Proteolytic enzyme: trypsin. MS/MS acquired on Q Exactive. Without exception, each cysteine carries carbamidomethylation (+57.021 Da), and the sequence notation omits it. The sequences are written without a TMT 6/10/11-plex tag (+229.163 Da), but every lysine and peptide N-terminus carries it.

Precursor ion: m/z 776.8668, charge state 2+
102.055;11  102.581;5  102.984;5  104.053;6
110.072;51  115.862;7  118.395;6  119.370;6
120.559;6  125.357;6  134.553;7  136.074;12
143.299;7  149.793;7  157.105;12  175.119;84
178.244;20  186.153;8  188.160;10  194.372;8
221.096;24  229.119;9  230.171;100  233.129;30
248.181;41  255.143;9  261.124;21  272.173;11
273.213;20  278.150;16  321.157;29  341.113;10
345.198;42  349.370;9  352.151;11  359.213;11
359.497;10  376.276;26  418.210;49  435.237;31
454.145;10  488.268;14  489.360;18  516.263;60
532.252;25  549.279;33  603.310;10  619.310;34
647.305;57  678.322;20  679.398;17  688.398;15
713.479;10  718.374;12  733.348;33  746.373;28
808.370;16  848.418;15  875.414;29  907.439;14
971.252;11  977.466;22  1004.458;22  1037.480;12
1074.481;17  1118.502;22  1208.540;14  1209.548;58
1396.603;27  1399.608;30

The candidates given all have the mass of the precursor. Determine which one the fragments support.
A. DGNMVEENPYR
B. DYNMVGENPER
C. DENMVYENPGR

Chosen: A (DGNMVEENPYR).

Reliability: very strong
Explained peaks:
- y1, 175.119
- y3, 435.237
- y4, 549.279
- y5, 678.322
- y8, 1037.480
- y10, 1208.540
- b1, 345.198
- b3, 516.263
- b4, 647.305
- b5, 746.373
- b6, 875.414
- b7, 1004.458
- b8, 1118.502
- y2-NH3, 321.157
- y3-NH3, 418.210
- y4-NH3, 532.252
- a3, 488.268
- a4, 619.310
- a5, 718.374
- immonium E, 102.055
- immonium M, 104.053
- immonium Y, 136.074
- whole tag, 230.171